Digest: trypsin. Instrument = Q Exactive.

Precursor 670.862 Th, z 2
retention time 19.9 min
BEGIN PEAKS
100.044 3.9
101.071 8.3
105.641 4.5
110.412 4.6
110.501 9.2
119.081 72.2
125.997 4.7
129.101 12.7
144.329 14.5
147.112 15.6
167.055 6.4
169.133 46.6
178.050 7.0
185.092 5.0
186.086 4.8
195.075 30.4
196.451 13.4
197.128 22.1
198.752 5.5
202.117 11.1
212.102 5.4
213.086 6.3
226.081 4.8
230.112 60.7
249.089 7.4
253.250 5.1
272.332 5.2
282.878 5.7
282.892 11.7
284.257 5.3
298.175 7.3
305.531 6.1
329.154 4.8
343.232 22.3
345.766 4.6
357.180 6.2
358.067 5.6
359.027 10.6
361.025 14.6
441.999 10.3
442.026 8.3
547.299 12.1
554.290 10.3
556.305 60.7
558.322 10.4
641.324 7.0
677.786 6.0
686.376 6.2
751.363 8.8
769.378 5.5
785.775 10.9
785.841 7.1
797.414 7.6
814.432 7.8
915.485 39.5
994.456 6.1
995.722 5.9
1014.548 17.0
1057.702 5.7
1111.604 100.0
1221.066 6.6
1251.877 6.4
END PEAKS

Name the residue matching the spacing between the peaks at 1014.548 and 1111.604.
The residue matching the gap of 97.056 is proline (P), residue mass 97.053.

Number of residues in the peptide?
The peptide is 12 residues long.

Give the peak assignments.
y_1 147.112, y_3 343.232, y_5 558.322, y_6 686.376, y_7 814.432, y_8 915.485, y_9 1014.548, y_10 1111.604, y_10++ 556.305, b_2 230.112, y_1-H2O 129.101, y_7-NH3 797.414, y_10-H2O++ 547.299, b_2-H2O 212.102, b_2-NH3 213.086, a_2 202.117, int PV-CO 169.133, int PV 197.128, int PVT 298.175, int PVTQQ 554.290, int PVTQQS 641.324, Q immonium 101.071

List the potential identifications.
TQPVTQQSQPVK, probability 99%

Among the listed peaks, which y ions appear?
y1, y3, y5, y6, y7, y8, y9 and y10.